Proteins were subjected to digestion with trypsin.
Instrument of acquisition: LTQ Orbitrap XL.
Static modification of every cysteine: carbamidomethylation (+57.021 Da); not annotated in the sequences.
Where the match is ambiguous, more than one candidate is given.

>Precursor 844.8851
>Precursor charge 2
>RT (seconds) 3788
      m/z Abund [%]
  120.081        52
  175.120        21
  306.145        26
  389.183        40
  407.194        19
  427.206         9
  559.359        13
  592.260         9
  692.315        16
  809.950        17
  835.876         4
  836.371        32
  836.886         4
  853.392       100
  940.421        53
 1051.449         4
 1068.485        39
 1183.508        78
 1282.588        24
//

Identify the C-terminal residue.
Arginine (R)

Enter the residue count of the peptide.
Number of residues: 15.

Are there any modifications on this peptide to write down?
Negative.

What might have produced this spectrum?
1. TGFTVDQSPTNNHDR - 99%

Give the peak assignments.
{"imm F": 120.081, "y1": 175.120, "b3": 306.145, "b4-H2O": 389.183, "b4": 407.194, "y3": 427.206, "y10++": 592.260, "y12++": 692.315, "precursor-H2O++": 835.876, "b8": 836.371, "y7": 853.392, "y8": 940.421, "y9-NH3": 1051.449, "y9": 1068.485, "y10": 1183.508, "y11": 1282.588}

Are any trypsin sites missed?
None present.

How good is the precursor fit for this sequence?
The mass error is +0.4 ppm, as the calculated m/z is 844.8848.